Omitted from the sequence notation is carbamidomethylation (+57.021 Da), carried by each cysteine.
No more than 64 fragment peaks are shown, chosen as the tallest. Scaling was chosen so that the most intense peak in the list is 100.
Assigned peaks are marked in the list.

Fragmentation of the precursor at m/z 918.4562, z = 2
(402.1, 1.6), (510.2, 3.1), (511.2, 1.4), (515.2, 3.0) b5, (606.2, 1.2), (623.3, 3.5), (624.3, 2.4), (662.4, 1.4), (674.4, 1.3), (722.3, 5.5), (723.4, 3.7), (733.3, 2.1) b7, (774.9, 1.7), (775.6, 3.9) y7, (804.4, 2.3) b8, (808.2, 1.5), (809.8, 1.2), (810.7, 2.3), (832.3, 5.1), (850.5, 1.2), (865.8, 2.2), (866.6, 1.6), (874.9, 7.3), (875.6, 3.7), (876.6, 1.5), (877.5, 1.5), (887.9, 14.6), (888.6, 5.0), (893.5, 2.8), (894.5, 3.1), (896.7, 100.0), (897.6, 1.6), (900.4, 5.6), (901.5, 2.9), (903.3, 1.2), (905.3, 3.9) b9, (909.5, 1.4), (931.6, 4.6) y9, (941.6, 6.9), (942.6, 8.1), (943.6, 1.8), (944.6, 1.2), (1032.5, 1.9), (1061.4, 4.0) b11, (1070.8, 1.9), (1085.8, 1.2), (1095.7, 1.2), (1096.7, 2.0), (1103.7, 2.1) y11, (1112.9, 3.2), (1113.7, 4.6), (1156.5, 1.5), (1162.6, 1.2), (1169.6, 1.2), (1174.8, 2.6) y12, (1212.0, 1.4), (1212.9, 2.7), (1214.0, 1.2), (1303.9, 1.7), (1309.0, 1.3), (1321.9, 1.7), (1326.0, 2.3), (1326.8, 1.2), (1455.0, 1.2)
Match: [Carbamyl]-GDDAIFAATGVTDGELLK, 0.85
Precursor error: +1.6 ppm
Species: Bacillus subtilis

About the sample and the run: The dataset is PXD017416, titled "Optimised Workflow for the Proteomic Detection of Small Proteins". The biological material was derived from Bacillus subtilis subsp. subtilis str. 168. Recorded for this sample: strain: 168 trp+; material: cells; extract: Lys-C digest; method: LTQ Orbitrap Elite, CID. Fragmentation was done with CID. Fragment tolerance: 0.5 m/z.